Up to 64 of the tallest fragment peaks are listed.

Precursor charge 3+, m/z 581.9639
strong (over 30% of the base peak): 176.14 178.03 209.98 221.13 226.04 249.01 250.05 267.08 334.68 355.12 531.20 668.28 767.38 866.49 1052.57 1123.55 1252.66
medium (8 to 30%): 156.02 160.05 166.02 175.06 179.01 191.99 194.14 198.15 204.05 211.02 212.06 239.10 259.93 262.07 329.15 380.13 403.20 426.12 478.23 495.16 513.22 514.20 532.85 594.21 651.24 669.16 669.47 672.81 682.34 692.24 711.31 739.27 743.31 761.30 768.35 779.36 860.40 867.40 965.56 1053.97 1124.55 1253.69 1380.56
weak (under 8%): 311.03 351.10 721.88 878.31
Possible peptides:
1) EHPQEASVVVHQVER [very strong, 99%]
Modifications: none; Chemical formula: C74H118N24O25; Intensity explained: 54%; Cleavages seen: 12 of 14; Order not fixed by the main ion series: E1-H2, V13-E14
Fragment annotation:
175.06	y1
239.10	a2
249.01	b2-H2O
267.08	b2
311.03	b5^2
334.68	y5^2
403.20	y3
513.22	y4-H2O
531.20	y4
651.24	y5-NH3
668.28	y5
669.16	y5 M+1
692.24	b6
739.27	y13^2
761.30	b7-H2O
767.38	y6
768.35	y6 M+1
779.36	b7
860.40	b8-H2O
866.49	y7
867.40	y7 M+1
878.31	b8
965.56	y8
1052.57	y9
1123.55	y10
1124.55	y10 M+1
1252.66	y11
1253.69	y11 M+1
1380.56	y12

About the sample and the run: The proteins had been digested by trypsin. The experiment used HCD for fragmentation. Expect fragment mass errors of up to 0.5 m/z.